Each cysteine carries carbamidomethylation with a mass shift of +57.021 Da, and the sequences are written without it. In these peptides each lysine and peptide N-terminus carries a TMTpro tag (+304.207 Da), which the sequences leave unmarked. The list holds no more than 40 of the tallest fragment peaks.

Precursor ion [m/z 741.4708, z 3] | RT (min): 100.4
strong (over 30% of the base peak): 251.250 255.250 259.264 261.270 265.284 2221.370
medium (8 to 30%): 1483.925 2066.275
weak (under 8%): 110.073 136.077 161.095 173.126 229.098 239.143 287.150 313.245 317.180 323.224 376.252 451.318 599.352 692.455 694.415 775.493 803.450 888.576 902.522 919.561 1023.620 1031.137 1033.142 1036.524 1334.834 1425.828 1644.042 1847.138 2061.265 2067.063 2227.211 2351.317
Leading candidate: ALQGEVKPVLQK (prob. 80%)
Neutral mass: 2221.391 Da
Interpreted peaks:
376.25: b1
451.32: y1
692.46: y3
803.45: b5
888.58: y5
902.52: b6
1334.83: b7
1644.04: b10
1847.14: y11

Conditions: Organism of origin: Cricetulus griseus. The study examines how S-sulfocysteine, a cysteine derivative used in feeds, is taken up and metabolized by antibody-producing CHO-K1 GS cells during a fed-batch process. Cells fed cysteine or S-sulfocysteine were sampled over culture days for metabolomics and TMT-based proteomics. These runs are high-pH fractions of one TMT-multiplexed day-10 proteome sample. Recorded for this sample: run type: fraction series; strain: CHO-K1 GS; material: cells; extract: tryptic peptides, high pH reversed-phase fraction; fraction: fraction 4. Digestion enzyme: trypsin. The instrument in this experiment was timsTOF Pro.